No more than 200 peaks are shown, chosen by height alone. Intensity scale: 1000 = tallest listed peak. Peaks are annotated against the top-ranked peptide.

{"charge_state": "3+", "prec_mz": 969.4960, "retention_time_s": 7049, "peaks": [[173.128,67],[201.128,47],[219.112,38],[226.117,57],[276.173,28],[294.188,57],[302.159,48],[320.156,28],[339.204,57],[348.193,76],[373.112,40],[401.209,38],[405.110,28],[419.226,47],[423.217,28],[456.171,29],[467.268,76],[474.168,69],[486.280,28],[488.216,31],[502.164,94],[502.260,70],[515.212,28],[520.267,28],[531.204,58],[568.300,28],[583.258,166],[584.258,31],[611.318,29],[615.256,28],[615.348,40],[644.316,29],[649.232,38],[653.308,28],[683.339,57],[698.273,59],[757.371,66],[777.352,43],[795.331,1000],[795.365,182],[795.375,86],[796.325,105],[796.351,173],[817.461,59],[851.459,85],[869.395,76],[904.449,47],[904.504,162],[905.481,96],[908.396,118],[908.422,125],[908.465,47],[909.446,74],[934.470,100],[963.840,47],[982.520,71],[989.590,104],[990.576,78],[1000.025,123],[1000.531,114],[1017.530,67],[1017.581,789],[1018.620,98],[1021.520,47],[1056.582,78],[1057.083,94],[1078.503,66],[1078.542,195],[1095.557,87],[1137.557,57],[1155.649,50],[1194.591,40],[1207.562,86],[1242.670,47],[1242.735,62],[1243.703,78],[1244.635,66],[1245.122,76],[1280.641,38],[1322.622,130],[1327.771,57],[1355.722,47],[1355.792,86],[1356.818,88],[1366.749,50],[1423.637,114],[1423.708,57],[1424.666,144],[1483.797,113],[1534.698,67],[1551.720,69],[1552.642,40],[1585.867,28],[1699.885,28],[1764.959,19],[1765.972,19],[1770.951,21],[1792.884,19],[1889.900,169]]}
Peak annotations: a2 173.13; internal FA 219.11; internal PQ 226.12; y2-H2O 276.17; internal IPQ 339.20; b3 348.19; internal DC(+57.02)E 405.11; b4 419.23; y3 423.22; internal PDC(+57.02)E 502.16; b5-H2O 502.26; b5 520.27; y4 583.26; y4 13C 584.26; b6-H2O 615.35; internal PDC(+57.02)EF 649.23; internal PQIQTD 683.34; y5 698.27; y6 795.33; b8 904.50; y7 908.42; b17-H2O^2+ 934.47; b18^2+ 1000.03; b18^2+ 13C 1000.53; b9 1017.58; y8 1021.52; b19^2+ 1056.58; b19^2+ 13C 1057.08; y9 1078.54; y19^2+ 1137.56; y10 1207.56; b11 1242.67; y21^2+ 1244.64; a12 1327.77; b12 1355.79; y12 1423.64; b13 1483.80; y13-NH3 1534.70; y13 1551.72; b15 1699.89; y16 1889.90
Call: SIFATIDRIPQIQTDEGLIPDC(+57.02)EFK
Probability correct: 0.99
Mods: carbamidomethylation on C22 | Elemental formula: C129H204N32O42S | Calculated monoisotopic mass: 2905.4532 Da | Precursor error: +4.5 ppm | Share of listed intensity explained: 57% | Species: Fasciola hepatica | Observed mass: 2905.466 Da | Order taken from the database: S1-F3, D7-R8, P10-Q11, T14-D15, E23-K25

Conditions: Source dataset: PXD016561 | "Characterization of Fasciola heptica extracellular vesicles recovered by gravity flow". The sample analysed here came from Fasciola hepatica. Extracellular vesicles from 5 h adult worm excretory-secretory culture, concentrated by gravity flow dialysis (1000 kDa) and 0.2 µm filtered; in-solution trypsin digestion, C18 stage tip, nanoLC-ESI-MS/MS on Orbitrap Fusion, Mascot/Scaffold search. Conditions of this sample: material: extracellular vesicles from excretory-secretory products; time: adult stage, 5 h culture; extract: gravity flow dialysis isolation. The proteins had been digested by trypsin.